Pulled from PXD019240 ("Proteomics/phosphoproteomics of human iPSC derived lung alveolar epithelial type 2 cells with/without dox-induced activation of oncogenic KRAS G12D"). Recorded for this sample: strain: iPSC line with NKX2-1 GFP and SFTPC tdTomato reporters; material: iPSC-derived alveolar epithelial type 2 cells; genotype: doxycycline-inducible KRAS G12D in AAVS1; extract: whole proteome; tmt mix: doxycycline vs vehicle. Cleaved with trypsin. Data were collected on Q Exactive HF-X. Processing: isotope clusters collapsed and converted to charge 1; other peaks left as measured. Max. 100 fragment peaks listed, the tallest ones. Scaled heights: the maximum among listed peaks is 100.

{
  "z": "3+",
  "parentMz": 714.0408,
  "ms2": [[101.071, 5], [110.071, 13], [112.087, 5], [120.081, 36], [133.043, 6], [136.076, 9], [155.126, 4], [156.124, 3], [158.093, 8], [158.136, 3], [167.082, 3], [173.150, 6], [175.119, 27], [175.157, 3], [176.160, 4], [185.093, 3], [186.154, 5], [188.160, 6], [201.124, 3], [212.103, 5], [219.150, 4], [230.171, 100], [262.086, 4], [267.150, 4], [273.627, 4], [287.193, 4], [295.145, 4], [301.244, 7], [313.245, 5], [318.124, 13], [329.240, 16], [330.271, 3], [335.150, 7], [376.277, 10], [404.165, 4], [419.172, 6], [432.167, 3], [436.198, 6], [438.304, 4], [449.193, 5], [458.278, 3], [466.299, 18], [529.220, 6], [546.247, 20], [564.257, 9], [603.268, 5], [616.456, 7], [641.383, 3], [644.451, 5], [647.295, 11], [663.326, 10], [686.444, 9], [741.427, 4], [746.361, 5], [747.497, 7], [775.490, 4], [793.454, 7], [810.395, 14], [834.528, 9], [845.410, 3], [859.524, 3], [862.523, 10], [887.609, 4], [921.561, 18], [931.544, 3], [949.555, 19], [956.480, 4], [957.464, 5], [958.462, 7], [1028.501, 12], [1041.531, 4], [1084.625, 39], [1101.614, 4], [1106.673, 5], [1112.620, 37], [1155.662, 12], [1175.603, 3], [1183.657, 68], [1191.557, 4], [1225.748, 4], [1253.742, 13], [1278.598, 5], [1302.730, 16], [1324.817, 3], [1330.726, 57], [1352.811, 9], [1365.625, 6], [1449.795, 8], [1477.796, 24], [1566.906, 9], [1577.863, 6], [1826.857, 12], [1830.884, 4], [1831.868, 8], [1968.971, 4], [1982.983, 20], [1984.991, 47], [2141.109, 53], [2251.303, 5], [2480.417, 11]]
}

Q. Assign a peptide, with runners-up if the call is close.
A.
1. (+229.16)-GK(+229.16)MSSYAFFVQTC(+57.02)R (0.99)

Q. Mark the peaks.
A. 101.071 = immonium Q; 112.087 = immonium R-NH3; 120.081 = immonium F; 133.043 = immonium C(cam); 136.076 = immonium Y; 158.093 = y1-NH3+; 175.119 = y1+; 230.171 = tag ion; 273.627 = y4-H2O++; 287.193 = b1+; 318.124 = y2-NH3+; 335.150 = y2+; 419.172 = y3-NH3+; 436.198 = y3+; 546.247 = y4-H2O+; 564.257 = y4+; 616.456 = a2+; 644.451 = b2+; 663.326 = y5+; 747.497 = a3+; 775.490 = b3+; 810.395 = y6+; 834.528 = a4+; 862.523 = b4+; 921.561 = a5+; 931.544 = b5-H2O+; 949.555 = b5+; 957.464 = y7+; 1028.501 = y8+; 1084.625 = a6+; 1112.620 = b6+; 1155.662 = a7+; 1183.657 = b7+; 1191.557 = y9+; 1278.598 = y10+; 1302.730 = a8+; 1330.726 = b8+; 1365.625 = y11+; 1449.795 = a9+; 1477.796 = b9+

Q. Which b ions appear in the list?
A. b1, b2, b3, b4, b5, b6, b7, b8 and b9.

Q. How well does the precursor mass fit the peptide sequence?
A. The expected m/z is 714.0410, making the error -0.2 ppm.

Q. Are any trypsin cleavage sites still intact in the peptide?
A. Missed after K2; count 1.

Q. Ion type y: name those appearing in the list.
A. y1, y2, y3, y4, y5, y6, y7, y8, y9, y10 and y11.